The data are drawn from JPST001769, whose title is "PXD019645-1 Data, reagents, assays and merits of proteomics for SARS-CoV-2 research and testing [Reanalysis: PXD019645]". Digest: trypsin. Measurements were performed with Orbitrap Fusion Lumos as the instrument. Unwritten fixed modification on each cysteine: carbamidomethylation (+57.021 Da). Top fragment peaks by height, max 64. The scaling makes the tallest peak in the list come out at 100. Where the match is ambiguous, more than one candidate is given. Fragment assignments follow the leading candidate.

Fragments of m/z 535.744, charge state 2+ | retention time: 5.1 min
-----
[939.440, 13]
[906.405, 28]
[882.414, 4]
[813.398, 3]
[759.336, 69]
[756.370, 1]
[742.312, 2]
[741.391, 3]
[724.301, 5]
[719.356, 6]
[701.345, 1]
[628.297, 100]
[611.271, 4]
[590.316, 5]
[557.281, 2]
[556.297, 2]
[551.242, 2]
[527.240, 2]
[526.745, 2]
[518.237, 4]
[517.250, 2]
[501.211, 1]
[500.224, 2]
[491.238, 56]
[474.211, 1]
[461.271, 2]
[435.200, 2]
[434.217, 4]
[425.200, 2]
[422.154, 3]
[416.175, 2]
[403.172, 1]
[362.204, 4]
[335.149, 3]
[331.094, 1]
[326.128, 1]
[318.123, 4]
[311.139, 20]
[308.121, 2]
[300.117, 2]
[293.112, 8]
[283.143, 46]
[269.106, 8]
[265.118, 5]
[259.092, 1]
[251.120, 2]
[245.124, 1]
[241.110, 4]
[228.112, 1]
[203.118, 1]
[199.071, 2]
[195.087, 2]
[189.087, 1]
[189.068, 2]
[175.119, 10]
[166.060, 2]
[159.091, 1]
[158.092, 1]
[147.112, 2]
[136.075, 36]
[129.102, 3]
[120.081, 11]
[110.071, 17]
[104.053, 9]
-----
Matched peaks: 147.11 -> y1; 362.20 -> y3; 461.27 -> y4; 590.32 -> y5; 719.36 -> y6; 882.41 -> y7; 939.44 -> y8; 189.07 -> b2; 129.10 -> y1-H2O; 701.35 -> y6-H2O; 526.75 -> prec-H2O^2; 527.24 -> prec-NH3^2; 104.05 -> imm. M; 136.08 -> imm. Y
Candidate peptides:
1) MGYEEVSQK: 99%
Matched intensity: 17%; Precursor neutral mass: 1069.473 Da; Residues whose order the peaks leave open: S7-Q8
Another precursor seems to contribute: YFMHGVCR (2+, m/z 535.24): 175.12 -> y1; 311.14 -> b2; 335.15 -> y2; 434.22 -> y3; 491.24 -> y4; 628.30 -> y5; 759.34 -> y6; 906.41 -> y7